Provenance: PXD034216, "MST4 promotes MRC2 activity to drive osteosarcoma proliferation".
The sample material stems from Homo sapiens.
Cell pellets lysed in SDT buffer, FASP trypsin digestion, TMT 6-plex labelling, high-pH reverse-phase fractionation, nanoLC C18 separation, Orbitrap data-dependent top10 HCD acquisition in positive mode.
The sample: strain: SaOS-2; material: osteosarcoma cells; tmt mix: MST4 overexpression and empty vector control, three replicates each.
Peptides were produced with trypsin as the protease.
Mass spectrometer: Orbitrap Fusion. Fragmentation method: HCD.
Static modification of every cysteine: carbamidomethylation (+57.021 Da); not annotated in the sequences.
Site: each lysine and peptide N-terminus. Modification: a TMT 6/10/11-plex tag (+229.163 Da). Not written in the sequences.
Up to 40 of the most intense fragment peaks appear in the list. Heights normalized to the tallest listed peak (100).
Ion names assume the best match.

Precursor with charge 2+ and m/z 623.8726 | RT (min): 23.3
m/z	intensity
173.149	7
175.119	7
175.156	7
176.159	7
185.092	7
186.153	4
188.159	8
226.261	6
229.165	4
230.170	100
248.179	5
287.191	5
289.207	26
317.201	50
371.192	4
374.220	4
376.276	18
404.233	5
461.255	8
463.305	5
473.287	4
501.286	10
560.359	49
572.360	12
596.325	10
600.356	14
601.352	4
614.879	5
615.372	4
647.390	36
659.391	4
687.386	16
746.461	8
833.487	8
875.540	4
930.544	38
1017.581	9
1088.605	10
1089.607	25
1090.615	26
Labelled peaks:
376.276: y1
463.305: y2
560.359: y3
647.390: y4
746.461: y5
833.487: y6
930.544: y7
317.201: b1
501.286: b3
600.356: b4
687.386: b5
289.207: a1
473.287: a3
572.360: a4
659.391: a5
185.092: int(PS)
371.192: int(PSVS)
230.170: intact tag
Suggested sequence: SPSVSPSK
Est. probability: 0.99
Not ruled out: none
PTMs: only the fixed ones
Explained intensity: 70%
Backbone bonds with an ion: 7 of 7
Source protein: Syndetin (VPS50, Q96JG6)
Protein positions: 494-501
Measured neutral mass: 1245.731 Da